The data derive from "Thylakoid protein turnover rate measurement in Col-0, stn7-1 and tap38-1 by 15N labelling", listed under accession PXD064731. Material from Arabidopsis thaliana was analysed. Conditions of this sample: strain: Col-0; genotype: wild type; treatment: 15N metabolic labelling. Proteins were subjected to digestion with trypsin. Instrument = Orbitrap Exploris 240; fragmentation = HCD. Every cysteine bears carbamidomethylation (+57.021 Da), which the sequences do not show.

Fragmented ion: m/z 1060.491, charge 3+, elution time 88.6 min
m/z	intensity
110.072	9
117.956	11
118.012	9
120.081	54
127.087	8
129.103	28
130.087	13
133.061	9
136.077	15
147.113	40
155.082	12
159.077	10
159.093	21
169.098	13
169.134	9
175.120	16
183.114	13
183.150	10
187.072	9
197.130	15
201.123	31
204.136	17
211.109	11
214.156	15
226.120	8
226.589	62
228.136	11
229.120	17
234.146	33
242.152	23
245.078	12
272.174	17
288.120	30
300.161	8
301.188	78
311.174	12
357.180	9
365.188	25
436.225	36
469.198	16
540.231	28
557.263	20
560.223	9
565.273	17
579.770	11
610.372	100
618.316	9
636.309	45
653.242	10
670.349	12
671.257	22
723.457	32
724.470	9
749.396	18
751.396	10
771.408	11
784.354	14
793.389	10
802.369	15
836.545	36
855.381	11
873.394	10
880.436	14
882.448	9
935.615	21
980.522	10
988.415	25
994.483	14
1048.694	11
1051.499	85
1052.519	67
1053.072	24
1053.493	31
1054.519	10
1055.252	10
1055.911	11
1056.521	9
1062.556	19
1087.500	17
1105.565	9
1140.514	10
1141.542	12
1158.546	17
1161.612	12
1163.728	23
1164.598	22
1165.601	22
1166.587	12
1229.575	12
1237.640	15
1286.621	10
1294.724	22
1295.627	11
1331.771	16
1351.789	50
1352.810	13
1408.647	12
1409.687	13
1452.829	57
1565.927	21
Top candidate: EVEDSELADVAAVSAGNNDEIGNMIAEAMSK
Estimated probability: 99%
Chemical formula: C129H211N35O54S2 | Intensity explained: 33% | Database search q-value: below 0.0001 | Source protein: Chaperonin 60 subunit beta 1, chloroplastic (CPN60B1, P21240) | Position in protein: 192-222 | Observed mass: 3178.451 Da
Fragment ions: y10 = 1051.499, y6 = 636.309, y1 = 147.113, y4 = 436.225, y2 = 234.146, a2 = 201.123, y1-H2O = 129.103, b9 = 988.415, y3 = 365.188, int. VAA = 242.152, y11 = 1164.598, y11 isotope = 1165.601, b6-H2O = 671.257, y7 = 749.396, y5 = 565.273, b2 = 229.120, b10 = 1087.500, b11 = 1158.546, b7 = 802.369, y9 = 994.483, b7-H2O = 784.354, y8 = 880.436, y1-NH3 = 130.087, y13 = 1408.647, b12 = 1229.575, b2-H2O = 211.109, b8-H2O = 855.381, b8 = 873.394, b11-H2O = 1140.514, b5 = 560.223, int. ADVA = 357.180